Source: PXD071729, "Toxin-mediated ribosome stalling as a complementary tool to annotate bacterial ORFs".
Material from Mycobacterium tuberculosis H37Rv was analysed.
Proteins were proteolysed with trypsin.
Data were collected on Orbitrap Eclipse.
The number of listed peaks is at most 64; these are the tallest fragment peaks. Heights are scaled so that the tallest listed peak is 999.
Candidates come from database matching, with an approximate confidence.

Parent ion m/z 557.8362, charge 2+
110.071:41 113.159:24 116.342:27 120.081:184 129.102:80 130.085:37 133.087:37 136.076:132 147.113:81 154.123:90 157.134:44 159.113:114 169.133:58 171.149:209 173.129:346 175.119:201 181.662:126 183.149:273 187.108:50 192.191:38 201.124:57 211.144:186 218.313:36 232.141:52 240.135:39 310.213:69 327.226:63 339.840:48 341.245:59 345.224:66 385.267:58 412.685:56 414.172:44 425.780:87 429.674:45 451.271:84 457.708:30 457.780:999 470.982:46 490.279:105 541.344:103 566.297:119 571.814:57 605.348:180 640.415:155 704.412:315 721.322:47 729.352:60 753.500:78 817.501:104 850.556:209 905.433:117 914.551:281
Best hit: SLPLVM[Oxidation]LIGR (99%)
Precursor mass error: -0.1 ppm | Backbone bonds with an ion: 7 of 9 | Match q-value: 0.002 | Organism: Mycobacterium tuberculosis
Fragment matches:
  457.780 y(8)++
  173.129 a(2)
  704.412 y(6)
  914.551 y(8)
  183.149 LP-CO internal
  850.556 y(8)-CH4SO
  175.119 y(1)
  211.144 LP internal
  605.348 y(5)
  640.415 y(6)-CH4SO
  817.501 y(7)
  541.344 y(5)-CH4SO
  425.780 y(8)-CH4SO++
  753.500 y(7)-CH4SO
  310.213 PLV internal
  345.224 y(3)
  201.124 b(2)
  232.141 y(2)